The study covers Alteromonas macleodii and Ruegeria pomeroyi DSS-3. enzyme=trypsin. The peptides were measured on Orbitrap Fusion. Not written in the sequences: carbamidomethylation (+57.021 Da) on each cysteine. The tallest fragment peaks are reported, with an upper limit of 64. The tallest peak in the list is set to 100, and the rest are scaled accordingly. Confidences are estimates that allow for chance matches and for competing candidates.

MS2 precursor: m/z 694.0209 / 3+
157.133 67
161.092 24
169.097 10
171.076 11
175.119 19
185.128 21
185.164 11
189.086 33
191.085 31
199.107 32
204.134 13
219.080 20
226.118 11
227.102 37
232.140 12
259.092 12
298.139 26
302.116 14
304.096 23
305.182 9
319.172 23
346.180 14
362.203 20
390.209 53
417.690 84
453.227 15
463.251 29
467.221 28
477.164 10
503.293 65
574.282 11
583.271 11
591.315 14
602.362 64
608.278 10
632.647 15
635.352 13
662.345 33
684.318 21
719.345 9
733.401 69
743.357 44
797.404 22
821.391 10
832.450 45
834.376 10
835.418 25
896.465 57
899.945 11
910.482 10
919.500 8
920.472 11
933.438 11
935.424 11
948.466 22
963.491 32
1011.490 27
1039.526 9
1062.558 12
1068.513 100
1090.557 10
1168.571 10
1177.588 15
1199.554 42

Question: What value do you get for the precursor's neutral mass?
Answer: 2079.041 Da, found by subtracting 1.00728 from the m/z and multiplying the difference by 3.

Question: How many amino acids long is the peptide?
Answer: Number of residues: 21.

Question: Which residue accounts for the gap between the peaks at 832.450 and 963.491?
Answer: It works out to 131.041, which fits methionine (M) (residue mass 131.040).

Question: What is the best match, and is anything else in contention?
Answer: AIPEALNGHDVMGLAQTGTGK (firm, 99%)

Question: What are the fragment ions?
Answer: 204.13 (y2), 305.18 (y3), 362.20 (y4), 463.25 (y5), 662.35 (y7), 832.45 (y9), 963.49 (y10), 1062.56 (y11), 1177.59 (y12), 743.36 (y15^2), 835.42 (y17^2), 899.95 (y18^2), 948.47 (y19^2), 632.65 (y19^3), 185.13 (b2), 574.28 (y6-NH3), 157.13 (a2), 298.14 (int(PEA))